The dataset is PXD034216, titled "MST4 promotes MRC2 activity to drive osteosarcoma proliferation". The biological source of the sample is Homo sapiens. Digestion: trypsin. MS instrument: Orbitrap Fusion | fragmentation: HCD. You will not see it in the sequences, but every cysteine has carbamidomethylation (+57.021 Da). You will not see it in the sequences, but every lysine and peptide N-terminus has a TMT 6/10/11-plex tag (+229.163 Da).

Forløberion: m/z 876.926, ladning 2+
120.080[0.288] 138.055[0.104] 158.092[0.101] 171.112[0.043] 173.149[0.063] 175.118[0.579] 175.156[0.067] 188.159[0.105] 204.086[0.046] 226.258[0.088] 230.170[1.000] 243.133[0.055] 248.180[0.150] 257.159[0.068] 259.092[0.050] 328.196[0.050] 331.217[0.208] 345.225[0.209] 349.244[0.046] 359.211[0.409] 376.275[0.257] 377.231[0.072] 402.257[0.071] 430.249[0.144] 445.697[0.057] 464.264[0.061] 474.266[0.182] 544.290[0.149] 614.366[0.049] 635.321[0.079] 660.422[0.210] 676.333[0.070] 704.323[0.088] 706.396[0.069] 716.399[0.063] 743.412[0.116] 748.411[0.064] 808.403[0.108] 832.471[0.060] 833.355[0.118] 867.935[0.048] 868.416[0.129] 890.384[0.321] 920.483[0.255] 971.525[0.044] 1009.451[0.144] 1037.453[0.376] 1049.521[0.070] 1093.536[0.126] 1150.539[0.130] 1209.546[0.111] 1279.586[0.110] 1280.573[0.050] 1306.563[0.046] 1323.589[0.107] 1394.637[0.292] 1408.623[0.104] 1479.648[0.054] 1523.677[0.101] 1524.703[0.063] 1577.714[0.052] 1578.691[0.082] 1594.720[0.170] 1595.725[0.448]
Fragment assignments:
y_1	175.118
y_3	345.225
y_4	474.266
y_6	716.399
y_8	920.483
y_9	1049.521
y_10	1209.546
y_11	1323.589
y_12	1394.637
b_1	359.211
b_2	430.249
b_3	544.290
b_4	704.323
b_5	833.355
b_6	890.384
b_7	1037.453
b_8	1150.539
b_9	1279.586
b_10	1408.623
b_11	1479.648
y_1-NH3	158.092
y_2-NH3	257.159
y_3-NH3	328.196
y_11-NH3	1306.563
a_1	331.217
a_2	402.257
a_7	1009.451
prec-NH3++	868.416
internal AV	171.112
internal IE	243.133
internal EE	259.092
imm. F	120.080
tag ion	230.170
Shortlist:
1. EANCEGFIEEAVR	99%
Mods: only the fixed ones
Intensity explained: 66%
Protein: Kelch-like protein 36 (KLHL36, Q8N4N3)
Organism: Homo sapiens
Measured neutral mass: 1751.837 Da
Order not fixed by the main ion series: none